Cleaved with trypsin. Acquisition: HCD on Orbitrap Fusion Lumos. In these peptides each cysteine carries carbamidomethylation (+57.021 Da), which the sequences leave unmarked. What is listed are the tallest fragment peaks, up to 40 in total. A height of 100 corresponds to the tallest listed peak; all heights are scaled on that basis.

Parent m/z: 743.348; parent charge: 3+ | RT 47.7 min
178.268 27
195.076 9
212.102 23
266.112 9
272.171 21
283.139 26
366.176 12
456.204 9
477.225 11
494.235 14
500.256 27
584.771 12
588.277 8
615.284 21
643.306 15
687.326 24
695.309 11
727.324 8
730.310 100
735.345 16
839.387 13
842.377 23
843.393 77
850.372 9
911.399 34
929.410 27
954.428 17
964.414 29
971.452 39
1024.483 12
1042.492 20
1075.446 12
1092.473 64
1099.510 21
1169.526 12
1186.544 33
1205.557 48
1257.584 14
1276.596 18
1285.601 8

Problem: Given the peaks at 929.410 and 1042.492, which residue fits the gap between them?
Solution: gap=113.082; residue=leucine or isoleucine (L/I); residue mass=113.084

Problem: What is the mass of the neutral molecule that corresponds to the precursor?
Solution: A neutral mass of 2227.022 Da follows from (m/z − 1.00728) × 3.

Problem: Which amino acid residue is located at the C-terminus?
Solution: R = arginine.

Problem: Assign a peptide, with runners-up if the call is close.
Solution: {"N(+0.98)LHQSNFSLSGAQIDDNNPR": "fairly confident"}

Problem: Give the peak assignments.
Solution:
212.102,NP internal
272.171,y2
366.176,b3
456.204,b8-H2O++
477.225,y8-H2O++
494.235,b4
500.256,y4
584.771,b11-H2O++
615.284,y5
695.309,b6
730.310,y6
842.377,b7
843.393,y7
911.399,b8-H2O
929.410,b8
954.428,y8-NH3
971.452,y8
1024.483,b9-H2O
1042.492,b9
1099.510,y10
1169.526,b11-NH3
1186.544,b11
1257.584,b12

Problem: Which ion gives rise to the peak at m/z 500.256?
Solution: At m/z 500.256: y4, corresponding to the last 4 residues (NNPR), charge 1+.

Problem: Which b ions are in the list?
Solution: b3, b4, b6, b7, b8, b9, b11 and b12.

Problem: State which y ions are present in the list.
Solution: y2, y4, y5, y6, y7, y8 and y10.

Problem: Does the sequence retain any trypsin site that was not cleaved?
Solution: No missed sites.